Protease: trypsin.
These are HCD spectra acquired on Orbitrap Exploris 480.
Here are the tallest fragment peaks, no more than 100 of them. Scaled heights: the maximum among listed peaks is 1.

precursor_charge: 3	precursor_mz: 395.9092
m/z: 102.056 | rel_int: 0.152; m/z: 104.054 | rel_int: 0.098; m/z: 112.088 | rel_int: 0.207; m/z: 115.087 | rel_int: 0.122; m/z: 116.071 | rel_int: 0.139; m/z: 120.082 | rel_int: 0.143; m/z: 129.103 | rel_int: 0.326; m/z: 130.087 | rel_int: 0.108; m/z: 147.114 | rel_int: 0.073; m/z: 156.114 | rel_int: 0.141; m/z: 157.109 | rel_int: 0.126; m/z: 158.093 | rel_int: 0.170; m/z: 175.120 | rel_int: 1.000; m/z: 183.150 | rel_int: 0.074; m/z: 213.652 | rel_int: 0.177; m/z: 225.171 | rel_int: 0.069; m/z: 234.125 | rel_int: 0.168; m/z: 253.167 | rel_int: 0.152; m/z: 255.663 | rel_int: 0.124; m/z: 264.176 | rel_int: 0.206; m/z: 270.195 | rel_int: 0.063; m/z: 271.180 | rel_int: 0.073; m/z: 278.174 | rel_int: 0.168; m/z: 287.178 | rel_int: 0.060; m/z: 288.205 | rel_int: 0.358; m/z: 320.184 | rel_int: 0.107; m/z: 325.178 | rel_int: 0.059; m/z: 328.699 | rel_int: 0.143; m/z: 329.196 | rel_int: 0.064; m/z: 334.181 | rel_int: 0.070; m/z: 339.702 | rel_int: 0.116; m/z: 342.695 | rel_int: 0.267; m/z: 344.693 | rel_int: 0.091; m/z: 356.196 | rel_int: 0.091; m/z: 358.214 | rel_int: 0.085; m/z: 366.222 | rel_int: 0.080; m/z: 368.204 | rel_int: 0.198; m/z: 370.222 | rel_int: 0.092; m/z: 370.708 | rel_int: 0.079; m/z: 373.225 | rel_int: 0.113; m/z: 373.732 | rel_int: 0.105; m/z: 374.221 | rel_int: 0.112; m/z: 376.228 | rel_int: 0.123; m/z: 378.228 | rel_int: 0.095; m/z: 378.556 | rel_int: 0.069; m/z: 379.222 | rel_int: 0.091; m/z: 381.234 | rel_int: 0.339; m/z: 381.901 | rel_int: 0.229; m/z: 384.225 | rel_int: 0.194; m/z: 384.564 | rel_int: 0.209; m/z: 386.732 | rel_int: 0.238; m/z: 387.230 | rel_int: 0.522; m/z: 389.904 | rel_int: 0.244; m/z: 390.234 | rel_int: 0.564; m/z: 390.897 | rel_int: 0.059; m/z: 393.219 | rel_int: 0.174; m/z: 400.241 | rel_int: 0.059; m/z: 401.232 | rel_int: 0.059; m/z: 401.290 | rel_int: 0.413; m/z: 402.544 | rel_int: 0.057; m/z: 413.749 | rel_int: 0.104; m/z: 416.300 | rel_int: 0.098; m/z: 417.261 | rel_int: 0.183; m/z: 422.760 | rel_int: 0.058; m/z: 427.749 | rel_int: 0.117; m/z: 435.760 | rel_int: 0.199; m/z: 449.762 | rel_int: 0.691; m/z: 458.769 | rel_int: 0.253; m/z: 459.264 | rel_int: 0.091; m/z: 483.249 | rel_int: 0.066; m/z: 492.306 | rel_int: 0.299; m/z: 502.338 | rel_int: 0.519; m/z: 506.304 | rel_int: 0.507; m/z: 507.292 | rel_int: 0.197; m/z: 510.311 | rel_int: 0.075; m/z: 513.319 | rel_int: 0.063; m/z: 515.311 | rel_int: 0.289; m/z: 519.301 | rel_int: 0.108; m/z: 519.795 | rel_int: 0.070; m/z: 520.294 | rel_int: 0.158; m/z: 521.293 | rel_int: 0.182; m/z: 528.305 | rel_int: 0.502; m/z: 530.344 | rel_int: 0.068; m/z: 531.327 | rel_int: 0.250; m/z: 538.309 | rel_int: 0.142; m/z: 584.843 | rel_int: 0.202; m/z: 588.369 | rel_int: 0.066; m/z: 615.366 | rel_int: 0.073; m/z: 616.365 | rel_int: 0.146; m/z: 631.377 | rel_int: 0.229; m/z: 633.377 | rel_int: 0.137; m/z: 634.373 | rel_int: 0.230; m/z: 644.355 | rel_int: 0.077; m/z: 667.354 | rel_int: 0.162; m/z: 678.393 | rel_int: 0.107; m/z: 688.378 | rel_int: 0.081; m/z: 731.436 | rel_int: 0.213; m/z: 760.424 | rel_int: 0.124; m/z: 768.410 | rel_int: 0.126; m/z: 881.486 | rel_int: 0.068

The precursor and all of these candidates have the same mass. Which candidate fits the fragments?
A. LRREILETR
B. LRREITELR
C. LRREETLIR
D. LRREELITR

The answer is C. Matched ions (b and y): 8 for A, 10 for B, 14 for C and 10 for D.

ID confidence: 99%
Fragment assignments:
y_1 +R	175.120
y_2 +I	288.205
y_3 +L	401.290
y_4 +T	502.338
y_5 +E	631.377
y_6 +E	760.424
y_7^2 +R	458.769
y_8^3 +R	358.214
b_2 +LR	270.195
b_3^2 +R	213.652
b_4^2 +E	278.174
b_5^2 +E	342.695
b_6^2 +T	393.219
b_7^2 +L	449.762
b_8^2 +I	506.304
y_1-H2O	157.109
y_1-NH3	158.093
y_2-NH3	271.180
y_8-NH3^2	528.305
b_2-NH3	253.167
b_4-NH3	538.309
b_5-NH3	667.354
b_5-NH3^2	334.181
b_6-NH3	768.410
b_7-NH3	881.486
precursor-H2O^3	389.904
precursor-NH3^3	390.234
imm E	102.056
imm R-NH3	112.088